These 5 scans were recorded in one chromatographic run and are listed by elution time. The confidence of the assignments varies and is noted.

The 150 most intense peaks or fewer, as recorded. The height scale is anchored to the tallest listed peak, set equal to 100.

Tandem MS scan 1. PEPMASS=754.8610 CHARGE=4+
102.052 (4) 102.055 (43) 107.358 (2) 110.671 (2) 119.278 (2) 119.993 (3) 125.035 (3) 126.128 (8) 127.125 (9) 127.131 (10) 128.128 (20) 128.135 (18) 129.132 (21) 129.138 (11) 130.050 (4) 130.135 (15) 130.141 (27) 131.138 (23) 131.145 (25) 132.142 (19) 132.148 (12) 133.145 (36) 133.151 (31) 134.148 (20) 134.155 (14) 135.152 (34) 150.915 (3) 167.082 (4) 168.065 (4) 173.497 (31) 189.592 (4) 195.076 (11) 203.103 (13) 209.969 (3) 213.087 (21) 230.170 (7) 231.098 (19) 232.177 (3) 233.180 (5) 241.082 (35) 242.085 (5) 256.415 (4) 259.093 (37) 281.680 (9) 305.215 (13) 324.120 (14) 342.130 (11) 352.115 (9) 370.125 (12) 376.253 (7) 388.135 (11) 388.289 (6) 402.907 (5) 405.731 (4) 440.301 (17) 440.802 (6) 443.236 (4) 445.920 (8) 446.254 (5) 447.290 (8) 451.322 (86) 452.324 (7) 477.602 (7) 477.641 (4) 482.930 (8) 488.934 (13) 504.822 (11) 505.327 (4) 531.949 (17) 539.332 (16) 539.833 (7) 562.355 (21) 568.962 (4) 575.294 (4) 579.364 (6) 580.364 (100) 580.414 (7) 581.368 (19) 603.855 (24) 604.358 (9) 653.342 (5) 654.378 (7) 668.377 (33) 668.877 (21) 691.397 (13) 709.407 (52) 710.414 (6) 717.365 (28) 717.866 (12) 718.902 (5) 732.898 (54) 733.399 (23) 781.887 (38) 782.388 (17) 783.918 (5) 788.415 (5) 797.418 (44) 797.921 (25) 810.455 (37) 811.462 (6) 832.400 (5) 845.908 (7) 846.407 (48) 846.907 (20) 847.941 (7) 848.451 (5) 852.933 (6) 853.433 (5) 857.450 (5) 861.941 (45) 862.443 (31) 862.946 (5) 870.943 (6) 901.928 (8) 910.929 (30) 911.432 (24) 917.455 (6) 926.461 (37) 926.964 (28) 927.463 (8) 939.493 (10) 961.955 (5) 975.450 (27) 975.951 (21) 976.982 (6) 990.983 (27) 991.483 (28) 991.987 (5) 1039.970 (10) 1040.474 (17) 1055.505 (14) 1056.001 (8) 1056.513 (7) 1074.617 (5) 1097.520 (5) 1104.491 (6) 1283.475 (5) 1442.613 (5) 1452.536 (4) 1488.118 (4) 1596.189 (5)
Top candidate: [Acetyl]-SEGGSK[TMTpro]DSSGSEC[Carbamidomethyl]PVC[Carbamidomethyl]YEK[TMTpro]FR
Reliability: 0.25
Alternatives: none found
Peak annotations:
- a1, 102.055
- tag reporter, 126.128
- tag reporter, 127.125
- tag reporter, 127.131
- tag reporter, 128.128
- tag reporter, 128.135
- tag reporter, 129.132
- tag reporter, 129.138
- tag reporter, 130.135
- tag reporter, 130.141
- tag reporter, 131.138
- tag reporter, 131.145
- tag reporter, 132.142
- tag reporter, 132.148
- tag reporter, 133.145
- tag reporter, 133.151
- tag reporter, 134.148
- tag reporter, 134.155
- tag reporter, 135.152
- a2, 231.098
- b2-18, 241.082
- b2-18 isotope, 242.085
- b2, 259.093
- y7^2+, 653.342
- y9^2+, 781.887
- y9^2+ isotope, 782.388
- y10^2+, 846.407
- y10^2+ isotope, 846.907
- y13^2+, 961.955

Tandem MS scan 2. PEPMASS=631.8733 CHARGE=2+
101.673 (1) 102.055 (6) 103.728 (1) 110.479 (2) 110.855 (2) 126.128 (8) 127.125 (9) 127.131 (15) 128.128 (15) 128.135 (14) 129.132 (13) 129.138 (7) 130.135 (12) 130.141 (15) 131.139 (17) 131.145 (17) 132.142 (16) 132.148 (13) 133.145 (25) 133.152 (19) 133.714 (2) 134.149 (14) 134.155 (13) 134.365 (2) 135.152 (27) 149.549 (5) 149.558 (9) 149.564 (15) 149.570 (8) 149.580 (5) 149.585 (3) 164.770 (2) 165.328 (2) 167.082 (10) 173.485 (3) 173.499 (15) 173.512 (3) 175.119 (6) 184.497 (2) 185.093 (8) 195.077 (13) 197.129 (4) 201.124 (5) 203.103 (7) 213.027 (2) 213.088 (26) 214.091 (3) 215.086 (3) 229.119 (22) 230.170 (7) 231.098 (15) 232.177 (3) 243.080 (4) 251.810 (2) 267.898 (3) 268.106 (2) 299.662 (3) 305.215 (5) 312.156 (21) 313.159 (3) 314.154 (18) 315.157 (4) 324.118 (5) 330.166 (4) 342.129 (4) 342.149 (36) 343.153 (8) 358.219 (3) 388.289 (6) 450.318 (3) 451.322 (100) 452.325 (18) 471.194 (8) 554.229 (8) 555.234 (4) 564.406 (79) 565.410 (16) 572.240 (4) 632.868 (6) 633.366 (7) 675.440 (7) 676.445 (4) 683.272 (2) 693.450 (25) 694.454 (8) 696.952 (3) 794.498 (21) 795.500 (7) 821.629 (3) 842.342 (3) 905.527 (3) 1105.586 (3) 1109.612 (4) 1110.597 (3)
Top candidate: unidentified

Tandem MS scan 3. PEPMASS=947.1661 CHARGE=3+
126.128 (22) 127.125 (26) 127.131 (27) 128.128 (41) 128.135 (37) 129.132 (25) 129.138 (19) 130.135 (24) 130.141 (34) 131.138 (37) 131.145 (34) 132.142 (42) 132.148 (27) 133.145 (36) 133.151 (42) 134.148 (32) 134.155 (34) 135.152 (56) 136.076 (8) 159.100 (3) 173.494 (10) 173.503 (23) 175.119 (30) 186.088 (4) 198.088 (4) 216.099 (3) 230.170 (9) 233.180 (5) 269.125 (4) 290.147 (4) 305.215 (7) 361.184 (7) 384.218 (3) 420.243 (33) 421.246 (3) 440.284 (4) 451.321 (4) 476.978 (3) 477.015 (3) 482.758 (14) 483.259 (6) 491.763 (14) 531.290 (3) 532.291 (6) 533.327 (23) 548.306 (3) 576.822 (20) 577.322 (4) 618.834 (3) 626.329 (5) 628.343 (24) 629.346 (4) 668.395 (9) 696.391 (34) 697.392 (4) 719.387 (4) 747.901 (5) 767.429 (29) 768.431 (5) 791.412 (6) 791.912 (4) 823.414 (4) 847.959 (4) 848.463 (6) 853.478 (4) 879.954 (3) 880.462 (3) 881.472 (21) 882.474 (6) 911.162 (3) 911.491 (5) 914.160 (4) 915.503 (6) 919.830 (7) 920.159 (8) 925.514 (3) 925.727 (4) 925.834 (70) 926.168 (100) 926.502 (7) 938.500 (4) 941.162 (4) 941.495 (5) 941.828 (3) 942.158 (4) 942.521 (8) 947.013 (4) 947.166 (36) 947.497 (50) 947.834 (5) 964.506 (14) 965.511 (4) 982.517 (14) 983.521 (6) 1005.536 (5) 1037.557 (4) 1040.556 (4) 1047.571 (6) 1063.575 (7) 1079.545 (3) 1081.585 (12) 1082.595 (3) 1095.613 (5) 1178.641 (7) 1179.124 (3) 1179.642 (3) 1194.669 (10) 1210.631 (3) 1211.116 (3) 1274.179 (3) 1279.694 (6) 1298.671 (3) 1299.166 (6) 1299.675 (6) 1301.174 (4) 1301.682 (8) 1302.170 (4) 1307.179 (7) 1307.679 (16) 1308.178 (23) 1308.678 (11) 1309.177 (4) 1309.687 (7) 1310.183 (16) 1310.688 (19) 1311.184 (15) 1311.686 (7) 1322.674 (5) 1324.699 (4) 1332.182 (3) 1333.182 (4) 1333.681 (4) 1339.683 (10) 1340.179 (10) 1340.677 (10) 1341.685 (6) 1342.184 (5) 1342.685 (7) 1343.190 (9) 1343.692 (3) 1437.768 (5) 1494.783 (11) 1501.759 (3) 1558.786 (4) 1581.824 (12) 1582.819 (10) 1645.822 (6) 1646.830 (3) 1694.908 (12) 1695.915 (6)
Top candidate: not identified

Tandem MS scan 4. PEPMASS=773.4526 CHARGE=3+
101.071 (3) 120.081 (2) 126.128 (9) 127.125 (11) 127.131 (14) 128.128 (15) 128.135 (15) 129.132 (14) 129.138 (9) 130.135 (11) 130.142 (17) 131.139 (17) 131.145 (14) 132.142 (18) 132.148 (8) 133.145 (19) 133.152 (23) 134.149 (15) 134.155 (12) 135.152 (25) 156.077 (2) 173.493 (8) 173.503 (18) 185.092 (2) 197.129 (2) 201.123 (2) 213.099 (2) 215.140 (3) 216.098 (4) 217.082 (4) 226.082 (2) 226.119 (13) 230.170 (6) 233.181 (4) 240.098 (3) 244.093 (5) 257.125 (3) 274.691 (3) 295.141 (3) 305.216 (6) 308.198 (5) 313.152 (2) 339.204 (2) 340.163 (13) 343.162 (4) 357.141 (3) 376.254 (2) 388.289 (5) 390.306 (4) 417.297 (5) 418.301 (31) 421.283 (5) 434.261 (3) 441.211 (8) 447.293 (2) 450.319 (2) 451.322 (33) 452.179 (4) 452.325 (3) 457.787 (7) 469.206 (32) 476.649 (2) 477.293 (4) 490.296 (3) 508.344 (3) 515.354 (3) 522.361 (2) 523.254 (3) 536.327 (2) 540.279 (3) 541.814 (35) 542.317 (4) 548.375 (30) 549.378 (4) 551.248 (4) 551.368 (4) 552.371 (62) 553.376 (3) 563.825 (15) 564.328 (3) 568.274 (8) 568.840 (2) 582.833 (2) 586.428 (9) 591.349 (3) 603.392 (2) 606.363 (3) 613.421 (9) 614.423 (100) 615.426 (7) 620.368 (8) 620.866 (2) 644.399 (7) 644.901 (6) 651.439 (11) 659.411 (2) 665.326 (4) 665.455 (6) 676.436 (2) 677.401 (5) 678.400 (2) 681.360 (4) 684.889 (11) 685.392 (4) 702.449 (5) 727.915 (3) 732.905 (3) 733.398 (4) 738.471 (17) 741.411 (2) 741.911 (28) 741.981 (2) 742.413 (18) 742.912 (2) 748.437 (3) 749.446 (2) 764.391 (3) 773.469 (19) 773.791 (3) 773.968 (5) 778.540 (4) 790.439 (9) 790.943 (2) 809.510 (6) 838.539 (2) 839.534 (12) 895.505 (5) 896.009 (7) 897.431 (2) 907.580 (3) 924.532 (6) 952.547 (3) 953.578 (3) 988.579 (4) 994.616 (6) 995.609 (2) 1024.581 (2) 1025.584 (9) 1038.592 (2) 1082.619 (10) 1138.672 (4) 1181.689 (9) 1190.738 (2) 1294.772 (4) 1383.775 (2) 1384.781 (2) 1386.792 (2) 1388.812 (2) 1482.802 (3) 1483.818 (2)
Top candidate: not identified
A peptide near this m/z would explain some peaks: [TMTpro]-LPVPQNEVITDASVTK[TMTpro]/3 at m/z 773.79, with y1 451.322, b2 515.354, y2 552.371, b3 614.423, y3 651.439, y4 738.471, y5 809.510, b5 839.534, y6 924.532, b6 953.578, y7 1025.584, b7 1082.619, y8 1138.672, b8 1181.689, b9 1294.772

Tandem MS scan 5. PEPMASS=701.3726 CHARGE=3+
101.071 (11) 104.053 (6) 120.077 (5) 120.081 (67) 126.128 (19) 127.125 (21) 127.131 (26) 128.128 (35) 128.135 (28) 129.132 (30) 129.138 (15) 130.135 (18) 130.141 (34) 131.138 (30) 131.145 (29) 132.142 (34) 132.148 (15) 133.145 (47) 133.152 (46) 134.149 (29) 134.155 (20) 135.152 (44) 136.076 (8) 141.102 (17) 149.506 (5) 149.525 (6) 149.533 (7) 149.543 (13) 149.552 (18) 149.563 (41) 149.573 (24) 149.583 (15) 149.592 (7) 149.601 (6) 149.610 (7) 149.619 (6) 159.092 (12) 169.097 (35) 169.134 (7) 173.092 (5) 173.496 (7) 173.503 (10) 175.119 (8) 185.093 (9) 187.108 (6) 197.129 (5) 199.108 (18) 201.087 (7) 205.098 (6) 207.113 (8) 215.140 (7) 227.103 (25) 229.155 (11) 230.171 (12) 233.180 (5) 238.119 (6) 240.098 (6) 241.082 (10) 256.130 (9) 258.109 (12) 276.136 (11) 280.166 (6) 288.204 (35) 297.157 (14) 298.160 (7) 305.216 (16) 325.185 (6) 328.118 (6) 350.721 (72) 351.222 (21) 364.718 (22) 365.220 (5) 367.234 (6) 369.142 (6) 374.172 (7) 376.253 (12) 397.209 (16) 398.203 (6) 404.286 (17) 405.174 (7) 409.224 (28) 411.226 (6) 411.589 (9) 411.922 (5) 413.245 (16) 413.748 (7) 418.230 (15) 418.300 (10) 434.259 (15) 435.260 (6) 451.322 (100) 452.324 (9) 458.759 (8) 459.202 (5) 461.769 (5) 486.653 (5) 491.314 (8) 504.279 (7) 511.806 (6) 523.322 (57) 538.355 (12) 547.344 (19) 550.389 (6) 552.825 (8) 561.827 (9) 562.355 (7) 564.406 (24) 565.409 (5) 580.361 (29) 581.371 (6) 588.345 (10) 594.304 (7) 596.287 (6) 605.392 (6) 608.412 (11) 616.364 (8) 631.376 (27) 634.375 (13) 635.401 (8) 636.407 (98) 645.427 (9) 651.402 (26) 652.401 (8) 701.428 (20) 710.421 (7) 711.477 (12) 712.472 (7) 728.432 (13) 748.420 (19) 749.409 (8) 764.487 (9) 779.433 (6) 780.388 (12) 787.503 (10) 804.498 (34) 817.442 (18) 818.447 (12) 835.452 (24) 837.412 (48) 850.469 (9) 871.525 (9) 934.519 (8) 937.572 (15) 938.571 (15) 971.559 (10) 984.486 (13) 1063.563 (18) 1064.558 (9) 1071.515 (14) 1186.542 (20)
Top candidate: unassigned
A peptide near this m/z would explain some peaks: [TMTpro]-AFIPAIDSFGFETDLR/3 at m/z 701.71, with y1 175.119, y2 288.204, y4 504.279, b2 523.322, b3 636.407, y6 780.388, b5 804.498, y7 837.412, y9 1071.515, y10 1186.542

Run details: In terms of species, the sample is from Mus musculus. Protease: trypsin. Spectra were acquired by HCD fragmentation; the instrument was Orbitrap Fusion.